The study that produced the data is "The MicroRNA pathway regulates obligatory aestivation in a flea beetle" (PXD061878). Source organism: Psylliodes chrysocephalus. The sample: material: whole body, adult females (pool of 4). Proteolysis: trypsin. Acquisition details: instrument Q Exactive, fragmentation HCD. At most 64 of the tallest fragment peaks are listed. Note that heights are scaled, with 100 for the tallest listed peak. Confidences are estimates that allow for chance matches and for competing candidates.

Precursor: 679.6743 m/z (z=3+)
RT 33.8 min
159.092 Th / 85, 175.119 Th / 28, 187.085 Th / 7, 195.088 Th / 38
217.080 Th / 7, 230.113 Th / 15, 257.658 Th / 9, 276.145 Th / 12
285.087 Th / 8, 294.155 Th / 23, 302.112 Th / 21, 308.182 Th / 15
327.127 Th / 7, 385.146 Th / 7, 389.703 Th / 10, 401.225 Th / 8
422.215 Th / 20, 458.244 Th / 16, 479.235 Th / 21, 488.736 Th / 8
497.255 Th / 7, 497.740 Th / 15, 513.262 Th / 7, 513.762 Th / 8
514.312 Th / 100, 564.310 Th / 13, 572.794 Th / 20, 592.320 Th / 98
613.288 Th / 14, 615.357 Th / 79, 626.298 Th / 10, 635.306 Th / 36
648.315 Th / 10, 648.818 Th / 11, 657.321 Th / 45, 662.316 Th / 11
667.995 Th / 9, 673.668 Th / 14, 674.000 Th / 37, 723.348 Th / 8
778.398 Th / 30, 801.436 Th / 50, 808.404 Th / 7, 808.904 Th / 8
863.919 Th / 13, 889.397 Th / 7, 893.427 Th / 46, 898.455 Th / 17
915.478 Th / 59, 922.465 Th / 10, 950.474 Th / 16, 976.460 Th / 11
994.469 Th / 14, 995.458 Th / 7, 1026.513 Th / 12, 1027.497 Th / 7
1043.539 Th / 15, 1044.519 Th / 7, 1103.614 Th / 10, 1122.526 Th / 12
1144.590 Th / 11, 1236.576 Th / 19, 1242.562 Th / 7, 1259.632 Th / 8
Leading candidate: HGVQGLWDTQNWTPNKR (prob. 99%)
Chemical formula: C90H133N29O26
Monoisotopic mass: 2035.9977 Da
Bonds covered: 14 of 16
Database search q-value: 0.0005
Taxon: Psylliodes chrysocephalus
Neutral mass: 2036.001 Da
Order not shown by the fragments: P14-K16
Labelled peaks:
159.09: imm(W)
175.12: y1
195.09: b2
217.08: int DT
230.11: int TQ
257.66: y4++
276.15: b3-H2O
294.16: b3
302.11: int WD
308.18: y5++
389.70: b7++
401.23: y6++
422.22: b4
458.24: y7++
479.24: b5
488.74: b9-H2O++
497.74: b9++
513.26: y8-H2O++
513.76: y8-NH3++
514.31: y4
572.79: y9++
592.32: b6
615.36: y5
673.67: prec-H2O+++
674.00: prec-NH3+++
723.35: y11++
778.40: b7
801.44: y6
808.40: y13++
808.90: y13++ M+1
863.92: y14-NH3++
893.43: b8
898.46: y7-NH3
915.48: y7
950.47: y16++
976.46: b9-H2O
994.47: b9
1026.51: y8-NH3
1043.54: y8
1122.53: b10
1144.59: y9
1236.58: b11